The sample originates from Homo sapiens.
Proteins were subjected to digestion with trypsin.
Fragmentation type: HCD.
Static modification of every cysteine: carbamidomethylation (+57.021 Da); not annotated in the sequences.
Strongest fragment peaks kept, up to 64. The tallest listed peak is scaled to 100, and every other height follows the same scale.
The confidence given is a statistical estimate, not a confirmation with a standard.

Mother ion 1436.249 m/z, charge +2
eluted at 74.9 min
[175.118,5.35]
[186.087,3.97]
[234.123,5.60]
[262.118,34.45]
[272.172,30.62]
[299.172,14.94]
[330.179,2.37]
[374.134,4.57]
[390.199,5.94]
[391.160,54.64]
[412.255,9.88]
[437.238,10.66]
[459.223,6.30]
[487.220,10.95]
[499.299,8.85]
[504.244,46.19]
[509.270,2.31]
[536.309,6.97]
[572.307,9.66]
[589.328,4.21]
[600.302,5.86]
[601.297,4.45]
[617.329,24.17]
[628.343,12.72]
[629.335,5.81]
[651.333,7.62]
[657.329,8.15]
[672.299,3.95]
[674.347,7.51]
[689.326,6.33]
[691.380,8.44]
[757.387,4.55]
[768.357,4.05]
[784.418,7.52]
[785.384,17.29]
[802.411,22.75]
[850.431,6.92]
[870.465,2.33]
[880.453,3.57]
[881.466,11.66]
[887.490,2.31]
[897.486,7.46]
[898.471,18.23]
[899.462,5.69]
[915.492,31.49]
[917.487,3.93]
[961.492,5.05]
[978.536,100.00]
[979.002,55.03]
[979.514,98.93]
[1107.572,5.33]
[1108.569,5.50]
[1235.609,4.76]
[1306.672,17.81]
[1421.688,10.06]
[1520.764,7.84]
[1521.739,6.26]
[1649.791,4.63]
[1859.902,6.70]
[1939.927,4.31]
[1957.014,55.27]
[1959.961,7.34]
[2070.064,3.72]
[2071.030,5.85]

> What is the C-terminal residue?
Residue: arginine (R).

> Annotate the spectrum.
m/z 175.118: y1 +R
m/z 272.172: y2 +P
m/z 499.299: y4 +NI
m/z 628.343: y5 +E
m/z 784.418: y7 +GV
m/z 978.536: y9 +PP
m/z 1107.572: y10 +E
m/z 1306.672: y12 +AQ
m/z 1421.688: y13 +D
m/z 1520.764: y14 +V
m/z 1649.791: y15 +E
m/z 1957.014: y18 +PPL
m/z 979.002: y18(2+)
m/z 2070.064: y19 +L
m/z 262.118: b2 +NF
m/z 391.160: b3 +E
m/z 504.244: b4 +I
m/z 617.329: b5 +L
m/z 674.347: b6 +G
m/z 802.411: b7 +Q
m/z 915.492: b8 +L
m/z 374.134: b3-NH3
m/z 487.220: b4-NH3
m/z 600.302: b5-NH3
m/z 657.329: b6-NH3
m/z 785.384: b7-NH3
m/z 897.486: b8-H2O
m/z 898.471: b8-NH3
m/z 2071.030: b19-NH3
m/z 234.123: a2
m/z 887.490: a8
m/z 186.087: internal GQ
m/z 299.172: internal LGQ
m/z 390.199: internal FEI
m/z 412.255: internal ILGQ
m/z 437.238: internal PPLE
m/z 536.309: internal PPLEV
m/z 651.333: internal PPLEVD
m/z 1108.569: y10 iso1

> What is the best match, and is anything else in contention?
1. NFEILGQLPPLEVDAQEPPGVENIPR: 0.99